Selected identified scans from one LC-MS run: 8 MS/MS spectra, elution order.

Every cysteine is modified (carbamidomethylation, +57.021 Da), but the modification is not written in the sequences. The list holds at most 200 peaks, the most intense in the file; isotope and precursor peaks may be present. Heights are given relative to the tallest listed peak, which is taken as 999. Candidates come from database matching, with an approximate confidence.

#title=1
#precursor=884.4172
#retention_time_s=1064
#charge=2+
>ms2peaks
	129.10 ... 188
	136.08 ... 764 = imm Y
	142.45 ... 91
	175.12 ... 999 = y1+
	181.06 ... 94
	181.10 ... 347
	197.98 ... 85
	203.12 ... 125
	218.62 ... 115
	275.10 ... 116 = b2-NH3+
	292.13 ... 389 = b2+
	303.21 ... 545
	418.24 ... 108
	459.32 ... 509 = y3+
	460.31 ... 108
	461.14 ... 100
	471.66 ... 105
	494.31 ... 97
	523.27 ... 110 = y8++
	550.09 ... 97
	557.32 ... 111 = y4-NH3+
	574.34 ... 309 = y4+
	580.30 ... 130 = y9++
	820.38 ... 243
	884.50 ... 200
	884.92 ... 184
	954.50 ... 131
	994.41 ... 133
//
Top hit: YQTTDNDQIDDKRR 0.90
Modifications: none | Calculated mass: 1766.8184 Da | Matched intensity: 53%

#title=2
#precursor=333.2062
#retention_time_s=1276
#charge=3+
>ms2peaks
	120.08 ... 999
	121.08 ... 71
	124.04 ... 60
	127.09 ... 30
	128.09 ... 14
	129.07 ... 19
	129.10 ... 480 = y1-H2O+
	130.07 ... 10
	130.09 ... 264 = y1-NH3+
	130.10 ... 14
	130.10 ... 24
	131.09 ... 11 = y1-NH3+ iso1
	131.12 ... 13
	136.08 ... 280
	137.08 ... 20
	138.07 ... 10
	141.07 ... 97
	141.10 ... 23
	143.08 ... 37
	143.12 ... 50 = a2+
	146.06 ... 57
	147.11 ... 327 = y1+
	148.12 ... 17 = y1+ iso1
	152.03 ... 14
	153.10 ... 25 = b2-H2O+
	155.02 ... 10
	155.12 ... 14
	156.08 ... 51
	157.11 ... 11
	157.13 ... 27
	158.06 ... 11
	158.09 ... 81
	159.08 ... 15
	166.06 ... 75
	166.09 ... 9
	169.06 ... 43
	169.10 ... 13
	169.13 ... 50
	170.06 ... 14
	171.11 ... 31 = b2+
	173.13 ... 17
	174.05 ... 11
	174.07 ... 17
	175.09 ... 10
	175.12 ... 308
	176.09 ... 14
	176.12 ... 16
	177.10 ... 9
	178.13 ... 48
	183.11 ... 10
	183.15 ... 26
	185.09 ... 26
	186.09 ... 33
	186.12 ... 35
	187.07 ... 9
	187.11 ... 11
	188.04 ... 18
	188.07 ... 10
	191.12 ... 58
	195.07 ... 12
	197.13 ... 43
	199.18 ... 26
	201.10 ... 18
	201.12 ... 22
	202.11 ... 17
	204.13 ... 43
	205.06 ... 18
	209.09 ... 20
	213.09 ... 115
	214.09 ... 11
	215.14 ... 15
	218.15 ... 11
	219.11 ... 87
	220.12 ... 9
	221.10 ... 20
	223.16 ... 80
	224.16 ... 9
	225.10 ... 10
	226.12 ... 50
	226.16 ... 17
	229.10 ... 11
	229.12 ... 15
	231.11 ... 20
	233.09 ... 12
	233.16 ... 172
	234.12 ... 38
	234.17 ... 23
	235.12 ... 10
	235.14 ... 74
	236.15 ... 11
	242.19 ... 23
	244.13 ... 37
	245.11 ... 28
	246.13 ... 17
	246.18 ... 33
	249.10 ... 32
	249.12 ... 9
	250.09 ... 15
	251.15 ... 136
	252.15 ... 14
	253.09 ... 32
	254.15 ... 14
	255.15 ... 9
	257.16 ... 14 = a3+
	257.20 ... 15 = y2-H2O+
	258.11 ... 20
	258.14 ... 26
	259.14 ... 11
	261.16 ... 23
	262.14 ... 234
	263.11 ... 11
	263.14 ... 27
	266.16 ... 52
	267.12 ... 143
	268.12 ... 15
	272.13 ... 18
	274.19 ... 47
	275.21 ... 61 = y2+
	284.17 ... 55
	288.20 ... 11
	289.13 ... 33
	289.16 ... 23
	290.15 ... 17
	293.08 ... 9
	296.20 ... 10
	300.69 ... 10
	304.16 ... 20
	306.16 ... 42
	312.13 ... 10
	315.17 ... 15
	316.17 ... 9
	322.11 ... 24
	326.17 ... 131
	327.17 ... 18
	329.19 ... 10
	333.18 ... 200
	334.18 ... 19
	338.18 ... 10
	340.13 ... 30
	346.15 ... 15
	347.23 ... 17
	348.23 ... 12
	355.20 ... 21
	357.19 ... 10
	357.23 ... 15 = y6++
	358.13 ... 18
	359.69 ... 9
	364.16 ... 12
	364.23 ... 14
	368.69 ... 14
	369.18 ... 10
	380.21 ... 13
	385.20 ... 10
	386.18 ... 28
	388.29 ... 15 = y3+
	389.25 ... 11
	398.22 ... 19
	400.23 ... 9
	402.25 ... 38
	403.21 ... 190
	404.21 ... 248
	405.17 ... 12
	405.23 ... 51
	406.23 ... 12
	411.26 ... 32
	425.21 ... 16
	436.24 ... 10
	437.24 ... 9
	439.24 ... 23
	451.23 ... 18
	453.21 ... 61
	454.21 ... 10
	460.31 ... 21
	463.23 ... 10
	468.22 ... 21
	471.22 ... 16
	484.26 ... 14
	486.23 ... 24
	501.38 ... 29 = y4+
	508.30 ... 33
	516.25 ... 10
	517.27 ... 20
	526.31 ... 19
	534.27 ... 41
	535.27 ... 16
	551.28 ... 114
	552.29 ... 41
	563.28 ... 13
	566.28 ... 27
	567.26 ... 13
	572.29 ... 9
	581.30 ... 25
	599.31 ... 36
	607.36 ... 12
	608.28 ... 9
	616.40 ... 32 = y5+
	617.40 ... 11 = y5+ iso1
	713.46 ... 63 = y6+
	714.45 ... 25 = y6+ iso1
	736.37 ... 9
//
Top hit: VANPDLIKK 0.90
Modifications: none | Calculated mass: 996.5968 Da | Matched intensity: 17%

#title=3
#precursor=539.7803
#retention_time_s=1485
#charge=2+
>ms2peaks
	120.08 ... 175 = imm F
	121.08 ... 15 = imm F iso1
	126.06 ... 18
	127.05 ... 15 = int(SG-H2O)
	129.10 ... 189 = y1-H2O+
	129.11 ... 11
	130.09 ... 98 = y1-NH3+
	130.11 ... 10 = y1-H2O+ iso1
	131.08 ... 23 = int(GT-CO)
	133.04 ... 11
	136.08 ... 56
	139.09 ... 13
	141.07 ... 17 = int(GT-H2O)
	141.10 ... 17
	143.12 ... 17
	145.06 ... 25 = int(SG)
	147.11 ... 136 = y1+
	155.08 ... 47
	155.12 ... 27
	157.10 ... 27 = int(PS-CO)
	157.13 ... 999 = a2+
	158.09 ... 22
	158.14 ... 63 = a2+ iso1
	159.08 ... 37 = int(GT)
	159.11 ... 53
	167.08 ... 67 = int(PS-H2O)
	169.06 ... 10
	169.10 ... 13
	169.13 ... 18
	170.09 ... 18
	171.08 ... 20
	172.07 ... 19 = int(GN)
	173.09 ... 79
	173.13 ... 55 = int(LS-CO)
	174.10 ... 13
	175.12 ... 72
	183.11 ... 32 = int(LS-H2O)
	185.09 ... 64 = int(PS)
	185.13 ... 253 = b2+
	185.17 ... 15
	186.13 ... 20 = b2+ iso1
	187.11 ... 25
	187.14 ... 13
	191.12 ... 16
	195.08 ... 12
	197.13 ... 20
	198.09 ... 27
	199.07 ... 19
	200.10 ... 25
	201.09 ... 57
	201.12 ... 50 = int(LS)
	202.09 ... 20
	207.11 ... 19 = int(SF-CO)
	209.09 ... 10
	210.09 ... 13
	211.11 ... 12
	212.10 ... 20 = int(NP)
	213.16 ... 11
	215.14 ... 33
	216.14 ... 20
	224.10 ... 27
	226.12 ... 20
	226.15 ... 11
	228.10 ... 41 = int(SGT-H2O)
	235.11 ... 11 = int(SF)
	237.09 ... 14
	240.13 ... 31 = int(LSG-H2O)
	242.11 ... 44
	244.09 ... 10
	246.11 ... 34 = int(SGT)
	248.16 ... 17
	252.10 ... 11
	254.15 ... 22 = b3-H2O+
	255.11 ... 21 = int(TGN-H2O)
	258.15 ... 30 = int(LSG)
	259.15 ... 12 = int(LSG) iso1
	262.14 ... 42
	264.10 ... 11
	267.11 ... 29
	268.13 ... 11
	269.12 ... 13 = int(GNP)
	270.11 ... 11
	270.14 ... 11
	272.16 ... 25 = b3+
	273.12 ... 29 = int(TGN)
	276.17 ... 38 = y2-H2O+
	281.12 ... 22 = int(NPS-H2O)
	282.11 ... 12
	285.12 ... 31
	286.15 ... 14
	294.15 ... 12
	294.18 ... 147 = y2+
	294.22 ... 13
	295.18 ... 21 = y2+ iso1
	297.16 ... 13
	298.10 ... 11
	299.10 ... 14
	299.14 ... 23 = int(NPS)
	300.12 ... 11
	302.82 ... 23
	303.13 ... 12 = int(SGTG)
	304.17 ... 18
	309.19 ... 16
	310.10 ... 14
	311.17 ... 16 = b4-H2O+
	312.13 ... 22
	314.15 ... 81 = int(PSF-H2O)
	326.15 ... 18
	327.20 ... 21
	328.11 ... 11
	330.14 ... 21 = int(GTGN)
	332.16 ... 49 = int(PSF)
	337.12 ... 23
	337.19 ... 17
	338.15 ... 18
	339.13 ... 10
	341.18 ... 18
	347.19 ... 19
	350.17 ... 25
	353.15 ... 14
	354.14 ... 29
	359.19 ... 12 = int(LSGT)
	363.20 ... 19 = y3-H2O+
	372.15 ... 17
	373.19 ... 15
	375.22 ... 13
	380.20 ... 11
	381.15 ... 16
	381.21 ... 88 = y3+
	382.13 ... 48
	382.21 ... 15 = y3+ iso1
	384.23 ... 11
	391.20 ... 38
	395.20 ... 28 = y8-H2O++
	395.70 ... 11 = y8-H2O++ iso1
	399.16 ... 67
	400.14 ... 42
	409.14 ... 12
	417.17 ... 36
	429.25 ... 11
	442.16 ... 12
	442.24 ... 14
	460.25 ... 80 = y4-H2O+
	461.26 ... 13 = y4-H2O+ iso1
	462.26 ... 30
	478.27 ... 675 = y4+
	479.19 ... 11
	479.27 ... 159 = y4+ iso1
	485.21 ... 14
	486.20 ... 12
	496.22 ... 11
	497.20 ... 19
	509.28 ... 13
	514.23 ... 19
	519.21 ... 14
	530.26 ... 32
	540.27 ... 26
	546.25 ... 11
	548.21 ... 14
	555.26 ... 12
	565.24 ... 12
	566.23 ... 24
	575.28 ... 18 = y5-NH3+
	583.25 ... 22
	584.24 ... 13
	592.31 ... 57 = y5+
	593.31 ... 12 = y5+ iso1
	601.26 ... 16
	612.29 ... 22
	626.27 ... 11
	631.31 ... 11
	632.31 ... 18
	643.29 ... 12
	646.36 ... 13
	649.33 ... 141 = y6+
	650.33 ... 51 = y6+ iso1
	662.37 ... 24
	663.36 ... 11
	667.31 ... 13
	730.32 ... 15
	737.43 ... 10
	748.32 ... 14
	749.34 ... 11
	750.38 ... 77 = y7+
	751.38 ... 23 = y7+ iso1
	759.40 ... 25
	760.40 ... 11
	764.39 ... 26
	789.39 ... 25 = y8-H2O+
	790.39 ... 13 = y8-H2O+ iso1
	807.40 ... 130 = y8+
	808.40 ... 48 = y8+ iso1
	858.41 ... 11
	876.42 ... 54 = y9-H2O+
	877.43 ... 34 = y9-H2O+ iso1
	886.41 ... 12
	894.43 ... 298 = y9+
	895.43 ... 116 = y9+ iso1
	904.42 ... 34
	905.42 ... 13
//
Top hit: ALSGTGNPSFK 0.99
Modifications: none | Calculated mass: 1077.5455 Da | Matched intensity: 67%

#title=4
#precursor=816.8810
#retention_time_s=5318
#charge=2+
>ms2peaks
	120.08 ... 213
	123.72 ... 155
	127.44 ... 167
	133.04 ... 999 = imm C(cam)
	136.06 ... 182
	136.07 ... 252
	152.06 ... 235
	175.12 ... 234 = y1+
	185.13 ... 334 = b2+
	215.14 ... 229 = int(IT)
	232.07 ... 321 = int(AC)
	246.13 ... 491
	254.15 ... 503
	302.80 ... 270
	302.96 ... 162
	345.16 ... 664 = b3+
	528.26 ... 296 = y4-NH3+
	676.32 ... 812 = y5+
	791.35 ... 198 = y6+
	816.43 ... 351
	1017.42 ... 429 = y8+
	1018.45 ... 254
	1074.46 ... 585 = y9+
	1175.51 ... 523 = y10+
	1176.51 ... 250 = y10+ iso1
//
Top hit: IACITGPEDMPLCR 0.99
Modifications: only the fixed ones | Calculated mass: 1631.7470 Da | Matched intensity: 64%

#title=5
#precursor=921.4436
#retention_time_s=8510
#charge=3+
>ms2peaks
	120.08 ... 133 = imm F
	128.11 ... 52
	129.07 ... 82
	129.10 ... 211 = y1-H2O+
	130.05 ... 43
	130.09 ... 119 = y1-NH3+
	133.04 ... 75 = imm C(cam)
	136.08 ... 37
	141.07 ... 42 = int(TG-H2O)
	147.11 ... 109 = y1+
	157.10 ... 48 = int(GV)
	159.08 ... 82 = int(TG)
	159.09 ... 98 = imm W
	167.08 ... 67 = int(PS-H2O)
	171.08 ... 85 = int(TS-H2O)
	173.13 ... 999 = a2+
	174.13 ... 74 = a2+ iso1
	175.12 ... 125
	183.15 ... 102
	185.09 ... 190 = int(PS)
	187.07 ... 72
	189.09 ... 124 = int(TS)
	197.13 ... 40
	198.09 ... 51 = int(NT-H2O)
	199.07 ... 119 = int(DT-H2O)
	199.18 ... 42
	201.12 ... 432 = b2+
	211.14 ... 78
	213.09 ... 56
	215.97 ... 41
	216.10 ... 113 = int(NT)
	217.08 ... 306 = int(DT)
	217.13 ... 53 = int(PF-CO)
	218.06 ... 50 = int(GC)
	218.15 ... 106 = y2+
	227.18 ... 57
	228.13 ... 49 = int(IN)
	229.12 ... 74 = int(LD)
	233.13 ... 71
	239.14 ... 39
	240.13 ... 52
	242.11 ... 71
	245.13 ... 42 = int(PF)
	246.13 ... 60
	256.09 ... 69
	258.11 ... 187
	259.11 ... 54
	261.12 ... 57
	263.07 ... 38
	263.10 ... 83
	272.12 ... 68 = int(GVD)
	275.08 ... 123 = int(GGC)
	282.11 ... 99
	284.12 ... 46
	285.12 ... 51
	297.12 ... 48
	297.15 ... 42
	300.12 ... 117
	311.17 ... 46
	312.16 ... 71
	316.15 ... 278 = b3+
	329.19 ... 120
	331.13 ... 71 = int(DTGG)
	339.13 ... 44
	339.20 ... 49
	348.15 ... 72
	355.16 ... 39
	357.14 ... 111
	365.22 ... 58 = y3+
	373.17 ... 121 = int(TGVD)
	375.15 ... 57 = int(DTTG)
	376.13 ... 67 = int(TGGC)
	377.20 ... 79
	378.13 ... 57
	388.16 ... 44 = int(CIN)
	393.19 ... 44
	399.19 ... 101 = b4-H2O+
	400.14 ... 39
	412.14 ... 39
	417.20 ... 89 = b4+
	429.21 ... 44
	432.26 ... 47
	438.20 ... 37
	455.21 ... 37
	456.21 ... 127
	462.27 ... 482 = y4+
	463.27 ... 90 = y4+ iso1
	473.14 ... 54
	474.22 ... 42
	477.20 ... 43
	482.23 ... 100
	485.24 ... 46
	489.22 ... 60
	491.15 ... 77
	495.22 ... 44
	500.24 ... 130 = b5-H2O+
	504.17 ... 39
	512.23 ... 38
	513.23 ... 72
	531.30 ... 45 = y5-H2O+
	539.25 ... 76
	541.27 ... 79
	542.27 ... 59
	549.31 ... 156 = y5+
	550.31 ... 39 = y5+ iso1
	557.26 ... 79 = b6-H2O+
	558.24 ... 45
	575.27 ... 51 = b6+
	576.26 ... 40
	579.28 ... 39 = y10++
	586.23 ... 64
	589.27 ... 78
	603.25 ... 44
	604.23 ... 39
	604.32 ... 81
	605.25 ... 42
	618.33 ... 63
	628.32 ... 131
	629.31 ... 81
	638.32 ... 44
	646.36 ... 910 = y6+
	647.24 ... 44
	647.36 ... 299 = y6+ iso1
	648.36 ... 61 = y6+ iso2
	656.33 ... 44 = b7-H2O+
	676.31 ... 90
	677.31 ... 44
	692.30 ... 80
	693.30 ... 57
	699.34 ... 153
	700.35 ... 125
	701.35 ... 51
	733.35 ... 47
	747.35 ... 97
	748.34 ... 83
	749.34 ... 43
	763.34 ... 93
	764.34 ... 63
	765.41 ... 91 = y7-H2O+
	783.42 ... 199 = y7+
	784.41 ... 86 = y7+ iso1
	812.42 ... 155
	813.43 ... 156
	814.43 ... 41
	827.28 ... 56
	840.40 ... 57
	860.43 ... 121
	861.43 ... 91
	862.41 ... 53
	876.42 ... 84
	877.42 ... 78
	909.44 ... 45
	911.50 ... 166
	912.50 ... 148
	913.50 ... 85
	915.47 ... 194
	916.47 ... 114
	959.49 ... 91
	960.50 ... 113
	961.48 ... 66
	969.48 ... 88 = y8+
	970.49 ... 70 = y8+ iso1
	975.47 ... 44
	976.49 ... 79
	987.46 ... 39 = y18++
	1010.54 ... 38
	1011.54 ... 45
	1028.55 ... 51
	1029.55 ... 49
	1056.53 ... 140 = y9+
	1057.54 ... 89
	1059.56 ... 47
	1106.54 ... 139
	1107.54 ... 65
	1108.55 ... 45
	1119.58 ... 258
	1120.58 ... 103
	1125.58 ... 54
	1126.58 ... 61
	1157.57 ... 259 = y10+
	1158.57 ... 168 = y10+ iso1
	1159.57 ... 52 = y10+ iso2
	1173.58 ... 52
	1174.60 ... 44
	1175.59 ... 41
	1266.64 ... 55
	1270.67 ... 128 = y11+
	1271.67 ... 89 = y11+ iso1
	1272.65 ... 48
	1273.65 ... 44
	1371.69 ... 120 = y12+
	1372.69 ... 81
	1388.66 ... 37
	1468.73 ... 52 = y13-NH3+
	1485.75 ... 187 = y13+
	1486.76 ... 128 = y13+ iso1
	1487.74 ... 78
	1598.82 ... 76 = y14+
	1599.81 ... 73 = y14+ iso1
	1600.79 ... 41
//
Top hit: SLDTTGVDTGGCINTLTSWHPSPFAK 0.99
Modifications: only the fixed ones | Calculated mass: 2761.3017 Da | Matched intensity: 50%
Likely also present: AGEM[Oxidation]DFDVVIASPDAMR/2 at m/z 920.41, with b2+ 129.07, y1+ 175.12, b3+ 258.11, y3+ 377.20, y5+ 589.27, y6+ 676.31, y7+ 747.35, y8+ 860.43, y9+ 959.49

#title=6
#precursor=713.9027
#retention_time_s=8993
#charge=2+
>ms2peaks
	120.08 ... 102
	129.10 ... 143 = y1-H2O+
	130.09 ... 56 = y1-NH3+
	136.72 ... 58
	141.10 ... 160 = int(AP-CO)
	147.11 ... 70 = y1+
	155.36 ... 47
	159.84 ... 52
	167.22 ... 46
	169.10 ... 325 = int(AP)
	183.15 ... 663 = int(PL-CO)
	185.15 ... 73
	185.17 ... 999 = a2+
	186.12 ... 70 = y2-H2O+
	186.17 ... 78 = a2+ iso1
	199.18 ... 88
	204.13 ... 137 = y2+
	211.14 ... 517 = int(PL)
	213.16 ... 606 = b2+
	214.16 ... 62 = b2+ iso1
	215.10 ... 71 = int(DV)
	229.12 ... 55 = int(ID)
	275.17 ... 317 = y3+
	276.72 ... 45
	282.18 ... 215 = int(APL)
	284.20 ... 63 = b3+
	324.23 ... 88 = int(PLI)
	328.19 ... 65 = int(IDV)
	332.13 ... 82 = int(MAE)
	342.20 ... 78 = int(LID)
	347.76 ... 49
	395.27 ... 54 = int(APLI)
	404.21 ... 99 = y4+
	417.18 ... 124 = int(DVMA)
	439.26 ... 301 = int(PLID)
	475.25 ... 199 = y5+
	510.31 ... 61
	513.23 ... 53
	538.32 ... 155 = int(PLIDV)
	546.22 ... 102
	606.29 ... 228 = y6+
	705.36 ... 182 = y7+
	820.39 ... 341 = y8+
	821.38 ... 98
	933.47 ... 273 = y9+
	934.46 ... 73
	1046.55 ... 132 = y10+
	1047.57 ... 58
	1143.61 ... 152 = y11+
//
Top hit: LVAPLIDVMAEAGK 0.99
Modifications: none | Calculated mass: 1425.7901 Da | Matched intensity: 88%

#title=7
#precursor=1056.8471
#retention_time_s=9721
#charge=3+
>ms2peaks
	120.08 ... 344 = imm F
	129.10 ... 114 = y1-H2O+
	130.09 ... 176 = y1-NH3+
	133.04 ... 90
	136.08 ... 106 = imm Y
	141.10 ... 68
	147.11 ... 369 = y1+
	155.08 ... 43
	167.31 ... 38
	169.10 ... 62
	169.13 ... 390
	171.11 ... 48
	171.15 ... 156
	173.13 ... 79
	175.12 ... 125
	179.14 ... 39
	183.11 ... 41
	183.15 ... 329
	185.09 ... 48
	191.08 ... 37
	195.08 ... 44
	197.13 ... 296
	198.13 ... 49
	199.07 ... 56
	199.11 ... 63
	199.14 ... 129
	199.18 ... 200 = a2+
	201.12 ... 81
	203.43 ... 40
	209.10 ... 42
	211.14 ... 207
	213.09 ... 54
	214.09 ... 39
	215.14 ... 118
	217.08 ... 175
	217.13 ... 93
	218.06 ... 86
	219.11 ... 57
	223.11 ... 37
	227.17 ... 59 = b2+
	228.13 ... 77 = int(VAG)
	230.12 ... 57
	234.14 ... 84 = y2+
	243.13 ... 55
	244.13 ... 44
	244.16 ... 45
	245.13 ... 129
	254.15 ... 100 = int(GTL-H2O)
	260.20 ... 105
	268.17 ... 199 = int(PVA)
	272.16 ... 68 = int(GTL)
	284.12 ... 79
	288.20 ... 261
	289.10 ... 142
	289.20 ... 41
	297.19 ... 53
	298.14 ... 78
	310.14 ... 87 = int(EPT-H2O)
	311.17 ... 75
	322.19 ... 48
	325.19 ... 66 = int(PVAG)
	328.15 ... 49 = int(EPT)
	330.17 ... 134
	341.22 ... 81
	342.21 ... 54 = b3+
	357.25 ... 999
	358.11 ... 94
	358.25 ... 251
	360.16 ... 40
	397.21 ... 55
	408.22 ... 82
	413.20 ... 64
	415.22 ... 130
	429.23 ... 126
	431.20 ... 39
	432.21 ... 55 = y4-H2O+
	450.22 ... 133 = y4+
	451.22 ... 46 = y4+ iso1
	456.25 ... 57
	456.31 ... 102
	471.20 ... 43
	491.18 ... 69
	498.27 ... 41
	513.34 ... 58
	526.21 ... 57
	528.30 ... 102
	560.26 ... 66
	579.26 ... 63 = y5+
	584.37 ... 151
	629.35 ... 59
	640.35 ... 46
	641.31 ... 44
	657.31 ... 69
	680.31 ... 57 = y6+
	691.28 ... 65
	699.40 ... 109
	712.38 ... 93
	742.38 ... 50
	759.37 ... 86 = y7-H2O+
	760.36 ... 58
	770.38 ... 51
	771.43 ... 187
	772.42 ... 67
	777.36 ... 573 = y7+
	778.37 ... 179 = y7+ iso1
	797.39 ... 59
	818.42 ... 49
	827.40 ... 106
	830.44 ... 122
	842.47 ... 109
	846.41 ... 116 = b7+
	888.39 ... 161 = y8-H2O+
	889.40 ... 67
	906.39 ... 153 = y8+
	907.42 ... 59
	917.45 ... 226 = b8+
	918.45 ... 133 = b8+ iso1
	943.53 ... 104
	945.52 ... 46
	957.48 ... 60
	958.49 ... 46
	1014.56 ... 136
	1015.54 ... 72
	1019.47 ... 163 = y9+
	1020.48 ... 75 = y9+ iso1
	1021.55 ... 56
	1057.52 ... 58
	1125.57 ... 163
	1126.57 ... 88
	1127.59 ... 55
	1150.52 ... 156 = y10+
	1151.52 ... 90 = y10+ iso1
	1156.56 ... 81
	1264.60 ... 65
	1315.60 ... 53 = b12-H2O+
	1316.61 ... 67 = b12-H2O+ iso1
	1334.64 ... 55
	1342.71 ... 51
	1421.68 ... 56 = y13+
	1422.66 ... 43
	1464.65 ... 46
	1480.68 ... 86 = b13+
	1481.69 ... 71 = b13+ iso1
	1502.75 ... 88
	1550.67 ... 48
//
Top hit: LIDYGFHAPTMSFPVAGTLMIEPTESESK 0.99
Modifications: none | Calculated mass: 3167.5195 Da | Matched intensity: 33%

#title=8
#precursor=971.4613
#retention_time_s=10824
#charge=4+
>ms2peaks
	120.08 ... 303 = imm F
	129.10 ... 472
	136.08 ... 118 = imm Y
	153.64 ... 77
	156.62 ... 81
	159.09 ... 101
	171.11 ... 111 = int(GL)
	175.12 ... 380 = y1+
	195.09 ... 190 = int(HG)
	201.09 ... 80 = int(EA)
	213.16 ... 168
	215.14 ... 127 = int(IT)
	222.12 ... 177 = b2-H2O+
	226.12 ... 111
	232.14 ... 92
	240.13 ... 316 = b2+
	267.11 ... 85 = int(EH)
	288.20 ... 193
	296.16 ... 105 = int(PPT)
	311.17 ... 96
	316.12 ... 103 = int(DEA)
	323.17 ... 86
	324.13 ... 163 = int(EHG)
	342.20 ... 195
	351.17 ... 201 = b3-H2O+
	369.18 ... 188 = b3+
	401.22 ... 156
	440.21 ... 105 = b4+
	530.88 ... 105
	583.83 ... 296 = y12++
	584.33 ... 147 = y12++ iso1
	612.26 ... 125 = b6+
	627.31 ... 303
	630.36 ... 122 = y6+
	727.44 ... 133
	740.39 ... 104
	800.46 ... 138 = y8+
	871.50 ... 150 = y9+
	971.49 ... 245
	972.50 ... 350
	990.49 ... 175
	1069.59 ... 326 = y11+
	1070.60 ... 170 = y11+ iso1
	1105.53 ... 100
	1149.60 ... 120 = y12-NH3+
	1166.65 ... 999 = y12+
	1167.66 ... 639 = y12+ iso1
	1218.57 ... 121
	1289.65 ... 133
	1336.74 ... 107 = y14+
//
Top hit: [Gln->pyro-Glu]-QKEAGDDEAMFFDHDYITALEHGLPPTAGLGIGIDR 0.90
Modifications: cyclisation to pyroglutamate on the N-terminus | Calculated mass: 3881.8207 Da | Matched intensity: 63%

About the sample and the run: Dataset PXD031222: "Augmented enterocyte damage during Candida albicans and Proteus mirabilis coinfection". Organisms in this study: Candida albicans and Proteus mirabilis HI4320. The sample: strain: HI4320; medium: KBM cell culture medium; treatment: none (unconditioned medium); time: 5 h. The proteins were cleaved with trypsin. MS used: Q Exactive HF.